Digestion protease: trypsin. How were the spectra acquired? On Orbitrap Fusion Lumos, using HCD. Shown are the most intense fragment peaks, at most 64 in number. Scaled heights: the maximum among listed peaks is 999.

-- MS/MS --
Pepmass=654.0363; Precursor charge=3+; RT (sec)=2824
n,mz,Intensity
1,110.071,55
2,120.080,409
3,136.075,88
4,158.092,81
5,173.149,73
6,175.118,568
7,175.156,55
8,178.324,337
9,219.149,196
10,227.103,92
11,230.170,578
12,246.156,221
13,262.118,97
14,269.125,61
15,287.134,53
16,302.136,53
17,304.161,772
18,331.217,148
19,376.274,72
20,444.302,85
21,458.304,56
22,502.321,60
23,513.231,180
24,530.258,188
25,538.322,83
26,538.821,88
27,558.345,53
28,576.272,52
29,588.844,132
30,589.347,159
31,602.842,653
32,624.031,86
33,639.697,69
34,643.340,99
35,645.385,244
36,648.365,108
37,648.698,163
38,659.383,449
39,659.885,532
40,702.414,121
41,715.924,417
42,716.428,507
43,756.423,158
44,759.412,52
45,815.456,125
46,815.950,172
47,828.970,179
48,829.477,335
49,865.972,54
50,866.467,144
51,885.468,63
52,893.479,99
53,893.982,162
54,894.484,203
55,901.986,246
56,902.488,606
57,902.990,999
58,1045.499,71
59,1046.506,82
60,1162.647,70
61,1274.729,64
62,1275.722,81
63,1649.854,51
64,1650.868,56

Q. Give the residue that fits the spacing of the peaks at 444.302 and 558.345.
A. Spacing 114.043 -> asparagine (N), residue mass 114.043.

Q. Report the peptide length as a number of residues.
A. It has 12 residues.

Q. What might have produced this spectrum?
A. [TMT6plex]-TLNK[TMT6plex]C[Carbamidomethyl]EILPEER (prob. 0.99)

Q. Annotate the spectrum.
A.
| m/z | ion |
|---|---|
| 158.092 | y1-NH3 |
| 175.118 | y1 |
| 230.170 | tag ion |
| 287.134 | y2-NH3 |
| 304.161 | y2 |
| 331.217 | b1 |
| 444.302 | b2 |
| 458.304 | b4²⁺ |
| 513.231 | y4-NH3 |
| 530.258 | y4 |
| 538.322 | b5²⁺ |
| 538.821 | b5²⁺ iso1 |
| 558.345 | b3 |
| 602.842 | b6²⁺ |
| 643.340 | y5 |
| 648.365 | precursor-NH3³⁺ |
| 648.698 | precursor-NH3³⁺ iso1 |
| 659.383 | b7²⁺ |
| 659.885 | b7²⁺ iso1 |
| 715.924 | b8²⁺ |
| 716.428 | b8²⁺ iso1 |
| 756.423 | y6 |
| 828.970 | b10²⁺ |
| 829.477 | b10²⁺ iso1 |
| 885.468 | y7 |
| 1045.499 | y8 |
| 1046.506 | y8 iso1 |

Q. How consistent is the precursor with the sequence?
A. The calculated value is m/z 654.0361, and the resulting error is +0.3 ppm.

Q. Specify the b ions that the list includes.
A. b1, b2, b3, b4, b5, b6, b7, b8 and b10.

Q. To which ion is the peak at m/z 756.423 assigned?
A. It is y6 at m/z 756.423: the last 6 residues (ILPEER), charge 1+.